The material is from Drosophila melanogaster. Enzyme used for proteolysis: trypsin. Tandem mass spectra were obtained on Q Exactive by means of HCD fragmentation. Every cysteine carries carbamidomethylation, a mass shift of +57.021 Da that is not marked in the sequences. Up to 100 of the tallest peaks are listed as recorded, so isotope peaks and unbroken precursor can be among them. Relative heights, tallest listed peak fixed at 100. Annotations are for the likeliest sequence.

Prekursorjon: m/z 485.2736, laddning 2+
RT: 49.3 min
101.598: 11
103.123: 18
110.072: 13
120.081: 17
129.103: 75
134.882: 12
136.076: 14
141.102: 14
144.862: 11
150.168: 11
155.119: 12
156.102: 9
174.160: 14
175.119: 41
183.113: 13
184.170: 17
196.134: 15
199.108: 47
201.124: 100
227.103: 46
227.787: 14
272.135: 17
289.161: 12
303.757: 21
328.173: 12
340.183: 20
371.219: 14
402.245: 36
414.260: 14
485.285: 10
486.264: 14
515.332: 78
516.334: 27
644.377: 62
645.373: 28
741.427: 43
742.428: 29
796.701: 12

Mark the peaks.
175.119 [y1+], 289.161 [y2+], 402.245 [y3+], 515.332 [y4+], 644.377 [y5+], 741.427 [y6+], 371.219 [y6++], 272.135 [y2-NH3+], 201.124 [a2+], 199.108 [internal PE-CO], 227.103 [internal PE], 516.334 [y4+ iso1], 742.428 [y6+ iso1]

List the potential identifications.
DLPELLNR
Conf.: high

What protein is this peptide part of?
ALG-2 interacting protein X (ALiX, Q9VB05), residues 442 to 449.

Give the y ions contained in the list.
y1, y2, y3, y4, y5 and y6.

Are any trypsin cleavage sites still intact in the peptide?
No missed cleavages.

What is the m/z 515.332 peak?
That peak, m/z 515.332, is y4+: the last 4 residues (LLNR), charge 1+.